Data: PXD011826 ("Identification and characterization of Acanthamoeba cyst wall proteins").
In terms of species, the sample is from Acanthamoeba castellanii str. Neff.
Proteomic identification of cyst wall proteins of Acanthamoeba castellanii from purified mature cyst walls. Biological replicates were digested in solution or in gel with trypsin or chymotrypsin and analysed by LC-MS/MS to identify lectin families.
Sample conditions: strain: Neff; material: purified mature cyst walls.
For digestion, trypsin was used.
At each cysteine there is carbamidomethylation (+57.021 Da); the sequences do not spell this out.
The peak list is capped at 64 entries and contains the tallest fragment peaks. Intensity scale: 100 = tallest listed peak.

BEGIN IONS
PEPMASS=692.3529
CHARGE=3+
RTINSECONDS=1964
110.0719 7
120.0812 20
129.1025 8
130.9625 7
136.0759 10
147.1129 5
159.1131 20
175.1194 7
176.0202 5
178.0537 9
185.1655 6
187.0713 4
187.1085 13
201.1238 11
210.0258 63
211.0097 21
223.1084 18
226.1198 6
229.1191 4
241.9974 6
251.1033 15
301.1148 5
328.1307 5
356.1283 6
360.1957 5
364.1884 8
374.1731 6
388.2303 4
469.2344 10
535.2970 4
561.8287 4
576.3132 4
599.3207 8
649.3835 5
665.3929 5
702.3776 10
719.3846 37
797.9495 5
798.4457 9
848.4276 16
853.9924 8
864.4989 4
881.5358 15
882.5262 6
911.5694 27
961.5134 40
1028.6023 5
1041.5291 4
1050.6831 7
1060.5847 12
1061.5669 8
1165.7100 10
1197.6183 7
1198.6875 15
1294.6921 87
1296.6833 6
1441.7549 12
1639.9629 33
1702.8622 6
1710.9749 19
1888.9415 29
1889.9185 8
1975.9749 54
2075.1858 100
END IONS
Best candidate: VSGENFFPHVIEPSFGVGR
Chance of being right: 0.99
Calculated mass: 2074.0272 Da; Error: +4.6 ppm; Backbone bonds with an ion: 13 of 18; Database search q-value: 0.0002; Measured neutral mass: 2074.037 Da
Assigned peaks: 175.1194 = y1 | 388.2303 = y4 | 535.2970 = y5 | 719.3846 = y7 | 360.1957 = y7++ | 848.4276 = y8 | 961.5134 = y9 | 1060.5847 = y10 | 599.3207 = y11++ | 1294.6921 = y12 | 1441.7549 = y13 | 1702.8622 = y15 | 1888.9415 = y17 | 1975.9749 = y18 | 187.1085 = b2 | 226.1198 = b3-H2O | 159.1131 = a2 | 187.0713 = GE internal | 301.1148 = GEN internal | 576.3132 = PHVIE internal | 110.0719 = imm H | 120.0812 = imm F